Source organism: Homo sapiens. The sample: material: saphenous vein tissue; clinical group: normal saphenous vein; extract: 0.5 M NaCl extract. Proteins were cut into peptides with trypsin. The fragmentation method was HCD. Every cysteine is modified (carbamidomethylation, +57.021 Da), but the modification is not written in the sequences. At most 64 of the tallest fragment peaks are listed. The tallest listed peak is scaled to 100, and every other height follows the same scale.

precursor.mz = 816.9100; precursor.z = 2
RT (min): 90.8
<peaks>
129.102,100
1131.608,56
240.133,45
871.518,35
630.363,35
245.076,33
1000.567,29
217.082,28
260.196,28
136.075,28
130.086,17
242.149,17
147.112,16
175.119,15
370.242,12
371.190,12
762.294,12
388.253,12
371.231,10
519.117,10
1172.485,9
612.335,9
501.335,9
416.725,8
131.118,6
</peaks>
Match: DEEKMEIQEIQLK (prob. 50%) / DEEKMELQEIQLK (prob. 50%)
Explained peaks (best match):
129.102 y1-H2O+
1131.608 y9+
871.518 y7+
630.363 y10++
245.076 b2+
1000.567 y8+
217.082 a2+
260.196 y2+
130.086 y1-NH3+
242.149 internal IQ
147.112 y1+
370.242 y3-H2O+
371.190 internal EIQ
762.294 b6+
388.253 y3+
371.231 y3-NH3+
501.335 y4+